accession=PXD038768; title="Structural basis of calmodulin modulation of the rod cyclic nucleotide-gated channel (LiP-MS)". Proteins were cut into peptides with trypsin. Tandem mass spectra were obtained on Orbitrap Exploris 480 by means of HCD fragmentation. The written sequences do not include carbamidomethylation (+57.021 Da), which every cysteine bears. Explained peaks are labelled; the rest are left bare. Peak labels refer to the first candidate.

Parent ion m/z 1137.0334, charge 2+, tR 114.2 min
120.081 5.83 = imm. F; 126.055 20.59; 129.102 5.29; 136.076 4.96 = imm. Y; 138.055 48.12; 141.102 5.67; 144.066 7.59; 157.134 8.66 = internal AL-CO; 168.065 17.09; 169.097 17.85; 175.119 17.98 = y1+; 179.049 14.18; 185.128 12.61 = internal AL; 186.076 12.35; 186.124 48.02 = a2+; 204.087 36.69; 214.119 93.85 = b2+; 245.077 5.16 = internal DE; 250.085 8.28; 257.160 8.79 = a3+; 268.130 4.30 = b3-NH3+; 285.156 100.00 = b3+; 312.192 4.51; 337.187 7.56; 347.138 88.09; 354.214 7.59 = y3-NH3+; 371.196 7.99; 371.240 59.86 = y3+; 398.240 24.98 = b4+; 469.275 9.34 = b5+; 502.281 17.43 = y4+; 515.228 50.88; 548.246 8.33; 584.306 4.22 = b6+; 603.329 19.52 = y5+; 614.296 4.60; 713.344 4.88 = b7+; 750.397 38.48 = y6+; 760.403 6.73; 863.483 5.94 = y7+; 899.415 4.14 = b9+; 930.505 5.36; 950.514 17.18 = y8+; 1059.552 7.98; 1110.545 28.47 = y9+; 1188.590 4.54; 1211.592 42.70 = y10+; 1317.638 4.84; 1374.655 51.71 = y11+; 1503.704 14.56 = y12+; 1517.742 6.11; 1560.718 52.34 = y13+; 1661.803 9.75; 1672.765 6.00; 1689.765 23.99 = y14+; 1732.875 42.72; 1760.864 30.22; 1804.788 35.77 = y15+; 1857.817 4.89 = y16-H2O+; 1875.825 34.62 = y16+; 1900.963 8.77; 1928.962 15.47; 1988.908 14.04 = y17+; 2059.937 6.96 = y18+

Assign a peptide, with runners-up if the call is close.
NVALADEGEYTCSIFTMPVR
Assignment confidence: confident
Other possibilities: -